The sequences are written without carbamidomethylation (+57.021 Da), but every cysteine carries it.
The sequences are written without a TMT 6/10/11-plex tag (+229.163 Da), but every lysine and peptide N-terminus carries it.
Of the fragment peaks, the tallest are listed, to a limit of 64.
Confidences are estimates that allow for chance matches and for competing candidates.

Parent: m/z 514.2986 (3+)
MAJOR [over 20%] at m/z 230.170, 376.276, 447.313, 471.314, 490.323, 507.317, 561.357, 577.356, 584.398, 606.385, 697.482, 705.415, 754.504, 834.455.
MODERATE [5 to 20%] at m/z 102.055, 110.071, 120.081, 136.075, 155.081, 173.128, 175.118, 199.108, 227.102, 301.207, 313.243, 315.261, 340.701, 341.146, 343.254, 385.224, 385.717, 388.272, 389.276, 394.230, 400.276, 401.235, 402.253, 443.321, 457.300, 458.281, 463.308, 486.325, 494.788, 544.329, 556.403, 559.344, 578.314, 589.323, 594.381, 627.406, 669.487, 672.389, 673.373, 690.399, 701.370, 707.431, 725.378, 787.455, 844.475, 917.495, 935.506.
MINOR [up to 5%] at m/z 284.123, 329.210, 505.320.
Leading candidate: LFSQETVMK
Assignment confidence: 99%
Alternative assignments: n/a
Formula: C64[13C]8H119N13[15N]2O19S
Monoisotopic mass: 1539.8736 Da
Precursor mass error: +0.2 ppm
Matched intensity: 37%
Taxon: Felis catus
Precursor neutral mass: 1539.874 Da
Fragment ions: [(102.055, "imm(E)"), (120.081, "imm(F)"), (230.170, "whole tag"), (315.261, "a1"), (343.254, "b1"), (376.276, "y1"), (490.323, "b2"), (507.317, "y2"), (559.344, "b3-18"), (577.356, "b3"), (606.385, "y3"), (705.415, "b4"), (707.431, "y4"), (834.455, "b5"), (917.495, "b6-18"), (935.506, "b6")]
Likely co-fragmented peptide: GLALLGPENAK [z=3] - b2 400.276, y2 447.313, b3 471.314, y3 561.357, b4 584.398, y4 690.399, b5 697.482, b6 754.504, y5 787.455, y6 844.475

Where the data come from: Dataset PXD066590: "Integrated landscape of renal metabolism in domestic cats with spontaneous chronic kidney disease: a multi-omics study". Derived from Felis catus. Experimental condition: material: kidney medulla. The enzyme used for digestion was trypsin. For these measurements the instrument was Orbitrap Fusion Lumos.